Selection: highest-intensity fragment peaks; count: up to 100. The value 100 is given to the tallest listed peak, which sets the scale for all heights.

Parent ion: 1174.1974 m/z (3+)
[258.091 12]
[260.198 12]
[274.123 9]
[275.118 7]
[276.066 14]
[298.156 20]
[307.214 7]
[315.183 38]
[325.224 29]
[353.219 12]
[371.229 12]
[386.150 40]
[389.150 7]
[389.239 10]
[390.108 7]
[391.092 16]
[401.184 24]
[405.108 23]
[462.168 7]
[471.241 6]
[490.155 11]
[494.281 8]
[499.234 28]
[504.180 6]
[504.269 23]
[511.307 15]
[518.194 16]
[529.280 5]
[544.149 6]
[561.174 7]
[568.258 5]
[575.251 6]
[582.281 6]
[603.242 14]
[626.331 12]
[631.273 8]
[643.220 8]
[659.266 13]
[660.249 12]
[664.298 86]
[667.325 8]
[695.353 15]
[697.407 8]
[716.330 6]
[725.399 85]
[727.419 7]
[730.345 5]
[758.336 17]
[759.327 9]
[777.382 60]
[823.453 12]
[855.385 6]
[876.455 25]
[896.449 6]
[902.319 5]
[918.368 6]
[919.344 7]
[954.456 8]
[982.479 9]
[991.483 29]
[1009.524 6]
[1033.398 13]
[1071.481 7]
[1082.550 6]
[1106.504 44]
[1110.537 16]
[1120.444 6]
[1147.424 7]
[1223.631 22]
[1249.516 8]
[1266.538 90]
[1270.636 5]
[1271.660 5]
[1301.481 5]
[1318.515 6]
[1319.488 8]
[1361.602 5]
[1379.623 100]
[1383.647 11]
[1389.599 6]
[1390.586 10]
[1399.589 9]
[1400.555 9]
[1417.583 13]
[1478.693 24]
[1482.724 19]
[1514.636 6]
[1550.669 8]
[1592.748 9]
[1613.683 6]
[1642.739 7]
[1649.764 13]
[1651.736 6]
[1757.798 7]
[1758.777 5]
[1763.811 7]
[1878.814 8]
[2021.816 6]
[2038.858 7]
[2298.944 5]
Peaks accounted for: 260.198 -> y2 +IK, 389.239 -> y3 +E, 504.269 -> y4 +D, 664.298 -> y5 +C(cam), 777.382 -> y6 +I, 876.455 -> y7 +V, 991.483 -> y8 +D, 1106.504 -> y9 +D, 1266.538 -> y10 +C(cam), 1379.623 -> y11 +L, 1478.693 -> y12 +V, 1592.748 -> y13 +N, 1649.764 -> y14 +G, 1763.811 -> y15 +N, 1878.814 -> y16 +D, 2038.858 -> y17 +C(cam), 401.184 -> b3 +DVW, 529.280 -> b4 +K, 626.331 -> b5 +P, 725.399 -> b6 +V, 982.479 -> b8 +PC(cam), 1110.537 -> b9 +Q, 1223.631 -> b10 +I, 1383.647 -> b11 +C(cam), 1482.724 -> b12 +V, 1642.739 -> b13 +C(cam), 1757.798 -> b14 +D, 1071.481 -> b18++, 371.229 -> y3-H2O, 1249.516 -> y10-NH3, 1361.602 -> y11-H2O, 2021.816 -> y17-NH3, 1389.599 -> y23-H2O++, 697.407 -> a6, 1082.550 -> a9, 258.091 -> internal PC(cam), 274.123 -> internal IC(cam), 276.066 -> internal C(cam)D, 315.183 -> internal WK, 325.224 -> internal KPV, 386.150 -> internal PC(cam)Q, 389.150 -> internal LC(cam)D, 390.108 -> internal C(cam)DN, 391.092 -> internal C(cam)DD, 405.108 -> internal C(cam)DE, 499.234 -> internal PC(cam)QI, 504.180 -> internal LC(cam)DD, 511.307 -> internal VWKP, 518.194 -> internal IC(cam)DE, 659.266 -> internal PC(cam)QIC(cam), 695.353 -> internal PVPC(cam)QI, 758.336 -> internal PC(cam)QIC(cam)V
Possible sequences: {"DVWKPVPC(cam)QIC(cam)VC(cam)DNGNVLC(cam)DDVIC(cam)DEIK": 0.99}
Molecular formula: C147H234N40O50S5
Monoisotopic mass: 3519.5601 Da
Error: +2.9 ppm
Explained intensity: 75%
Bond coverage: 24 of 28
From protein: Alpha1 chain of type I collagen (COL1A1, A0A1S7J210)
Position in protein: 54-82
Organism: Sus scrofa

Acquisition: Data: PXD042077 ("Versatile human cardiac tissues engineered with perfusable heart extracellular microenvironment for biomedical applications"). The sample derives from Sus scrofa domesticus. Decellularized porcine heart extracellular matrix (HEM) hydrogel, used as a scaffold for engineered human cardiac tissues, was profiled by bottom-up proteomics. The design tests reproducibility across production batches from one donor (A#1–A#3) and across different donor hearts (A, B, C). Porcine hearts decellularized and processed to ECM hydrogel; bottom-up proteomics digestion; LC-MS/MS on Q Exactive HF. Conditions of this sample: material: decellularized heart extracellular matrix hydrogel. For digestion, trypsin was used. Acquired on Q Exactive HF with HCD.